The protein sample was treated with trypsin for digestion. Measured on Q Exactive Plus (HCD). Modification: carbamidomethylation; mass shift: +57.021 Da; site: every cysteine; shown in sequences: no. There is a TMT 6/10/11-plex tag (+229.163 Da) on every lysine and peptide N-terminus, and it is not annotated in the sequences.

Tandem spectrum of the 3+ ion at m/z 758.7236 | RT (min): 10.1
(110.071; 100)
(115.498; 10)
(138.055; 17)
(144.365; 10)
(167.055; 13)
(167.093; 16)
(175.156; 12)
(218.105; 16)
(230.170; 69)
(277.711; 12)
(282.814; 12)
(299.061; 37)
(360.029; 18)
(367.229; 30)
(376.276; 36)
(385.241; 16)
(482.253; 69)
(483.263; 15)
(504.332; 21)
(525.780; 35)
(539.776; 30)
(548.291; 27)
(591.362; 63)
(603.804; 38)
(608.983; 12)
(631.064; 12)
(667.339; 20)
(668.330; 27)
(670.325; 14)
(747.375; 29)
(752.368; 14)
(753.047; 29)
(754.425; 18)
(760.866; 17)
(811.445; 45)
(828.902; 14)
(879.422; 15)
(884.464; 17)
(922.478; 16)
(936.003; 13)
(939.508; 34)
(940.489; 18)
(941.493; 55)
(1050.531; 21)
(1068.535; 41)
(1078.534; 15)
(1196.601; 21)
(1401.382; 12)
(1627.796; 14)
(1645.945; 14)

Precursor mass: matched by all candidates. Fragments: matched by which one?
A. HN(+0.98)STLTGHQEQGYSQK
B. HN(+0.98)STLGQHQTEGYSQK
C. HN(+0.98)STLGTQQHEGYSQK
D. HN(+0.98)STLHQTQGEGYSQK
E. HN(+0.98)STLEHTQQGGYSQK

Option A: HN(+0.98)STLTGHQEQGYSQK. Ion matches (b and y): 19 for A, 10 for B, 12 for C, 10 for D and 9 for E.

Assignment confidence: 99%
Peak annotations:
- 110.071: imm. H
- 230.170: whole tag
- 367.229: b1
- 376.276: y1
- 482.253: b2
- 504.332: y2
- 525.780: y7-18(2+)
- 539.776: b8(2+)
- 591.362: y3
- 603.804: b9(2+)
- 667.339: y9(2+)
- 668.330: b10(2+)
- 670.325: b4
- 752.368: b12-17(2+)
- 753.047: prec-17(3+)
- 754.425: y4
- 760.866: b12(2+)
- 811.445: y5
- 884.464: b6
- 922.478: y6-17
- 939.508: y6
- 941.493: b7
- 1050.531: y7-18
- 1068.535: y7
- 1078.534: b8
- 1196.601: y8